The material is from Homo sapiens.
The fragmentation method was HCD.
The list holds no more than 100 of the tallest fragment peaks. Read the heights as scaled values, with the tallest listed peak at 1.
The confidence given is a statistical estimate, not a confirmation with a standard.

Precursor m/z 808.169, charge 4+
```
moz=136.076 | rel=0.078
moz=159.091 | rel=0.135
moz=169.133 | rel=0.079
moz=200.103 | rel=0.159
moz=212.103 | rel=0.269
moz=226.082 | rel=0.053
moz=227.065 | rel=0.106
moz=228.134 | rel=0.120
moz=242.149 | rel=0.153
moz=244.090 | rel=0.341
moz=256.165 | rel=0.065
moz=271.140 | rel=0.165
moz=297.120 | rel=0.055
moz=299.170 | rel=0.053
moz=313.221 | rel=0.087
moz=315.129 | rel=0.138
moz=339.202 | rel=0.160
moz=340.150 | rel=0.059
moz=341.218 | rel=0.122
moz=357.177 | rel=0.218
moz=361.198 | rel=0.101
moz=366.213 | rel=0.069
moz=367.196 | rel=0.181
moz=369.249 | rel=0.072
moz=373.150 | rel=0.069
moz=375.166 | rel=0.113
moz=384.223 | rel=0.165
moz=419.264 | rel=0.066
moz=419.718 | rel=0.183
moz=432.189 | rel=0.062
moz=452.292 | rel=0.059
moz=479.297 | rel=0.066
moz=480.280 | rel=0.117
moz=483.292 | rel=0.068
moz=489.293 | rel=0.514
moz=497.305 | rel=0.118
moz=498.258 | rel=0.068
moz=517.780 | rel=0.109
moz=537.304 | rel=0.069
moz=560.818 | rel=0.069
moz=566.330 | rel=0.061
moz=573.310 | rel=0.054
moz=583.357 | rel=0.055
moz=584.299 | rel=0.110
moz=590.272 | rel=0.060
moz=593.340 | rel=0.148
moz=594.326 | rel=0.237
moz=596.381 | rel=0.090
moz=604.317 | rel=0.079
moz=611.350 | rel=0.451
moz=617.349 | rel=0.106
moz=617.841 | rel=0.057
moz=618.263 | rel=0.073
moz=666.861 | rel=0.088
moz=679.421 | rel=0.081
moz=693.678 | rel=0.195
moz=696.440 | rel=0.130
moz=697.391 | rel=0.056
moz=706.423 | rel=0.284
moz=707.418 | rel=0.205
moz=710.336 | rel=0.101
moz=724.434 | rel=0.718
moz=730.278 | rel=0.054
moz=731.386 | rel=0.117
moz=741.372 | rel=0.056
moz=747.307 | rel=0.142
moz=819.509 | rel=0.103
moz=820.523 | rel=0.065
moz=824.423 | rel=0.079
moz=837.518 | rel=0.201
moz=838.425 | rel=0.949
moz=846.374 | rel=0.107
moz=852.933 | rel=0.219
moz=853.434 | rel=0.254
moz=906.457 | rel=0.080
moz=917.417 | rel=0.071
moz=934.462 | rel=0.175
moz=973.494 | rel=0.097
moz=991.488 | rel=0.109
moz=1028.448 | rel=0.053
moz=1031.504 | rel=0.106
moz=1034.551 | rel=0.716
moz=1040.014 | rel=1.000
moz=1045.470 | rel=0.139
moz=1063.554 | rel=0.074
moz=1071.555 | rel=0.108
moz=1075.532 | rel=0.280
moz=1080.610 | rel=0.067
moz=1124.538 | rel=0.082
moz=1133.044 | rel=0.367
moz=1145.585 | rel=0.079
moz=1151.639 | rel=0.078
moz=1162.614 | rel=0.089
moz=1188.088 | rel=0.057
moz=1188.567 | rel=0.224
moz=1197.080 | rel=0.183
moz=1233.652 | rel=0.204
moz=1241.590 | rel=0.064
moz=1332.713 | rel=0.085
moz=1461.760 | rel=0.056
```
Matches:
#1 QAALLGGLIQDAPNYGWEVAQPVPHDWRK (almost certain, 99%)
Molecular formula: C148H221N41O41 | Matched intensity: 81% | From protein: Thioredoxin reductase 2, mitochondrial (TXNRD2, Q9NNW7) | Location: 99-127 | Species: Homo sapiens | Precursor neutral mass: 3228.647 Da | Order not fixed by the main ion series: Q1-A2, P22-V23, W27-K29
Identified fragments:
489.293 → y3
604.317 → y4
741.372 → y5
838.425 → y6
419.718 → y6²⁺
1034.551 → y8
517.780 → y8²⁺
1162.614 → y9
1233.652 → y10
1332.713 → y11
666.861 → y11²⁺
1461.760 → y12
731.386 → y12²⁺
824.423 → y13²⁺
852.933 → y14²⁺
934.462 → y15²⁺
991.488 → y16²⁺
1040.014 → y17²⁺
693.678 → y17³⁺
1075.532 → y18²⁺
1133.044 → y19²⁺
1197.080 → y20²⁺
200.103 → b2
271.140 → b3
384.223 → b4
497.305 → b5
611.350 → b7
724.434 → b8
837.518 → b9
1080.610 → b11
1151.639 → b12
1145.585 → y9-NH3
1031.504 → y17-NH3²⁺
1124.538 → y19-NH3²⁺
1188.567 → y20-NH3²⁺
366.213 → b4-H2O
367.196 → b4-NH3
479.297 → b5-H2O
480.280 → b5-NH3
537.304 → b6-NH3
593.340 → b7-H2O
594.326 → b7-NH3
706.423 → b8-H2O
819.509 → b9-H2O
583.357 → a7
696.440 → a8
212.103 → internal PN
228.134 → internal LGG
242.149 → internal IQ
244.090 → internal QD
256.165 → internal AAL
299.170 → internal VAQ
315.129 → internal QDA
341.218 → internal LLGG
357.177 → internal IQD
369.249 → internal AALL
373.150 → internal GWE
375.166 → internal PNY
432.189 → internal PNYG
618.263 → internal PNYGW
747.307 → internal PNYGWE
136.076 → Imm-Y
159.091 → Imm-W
853.434 → y14²⁺ M+1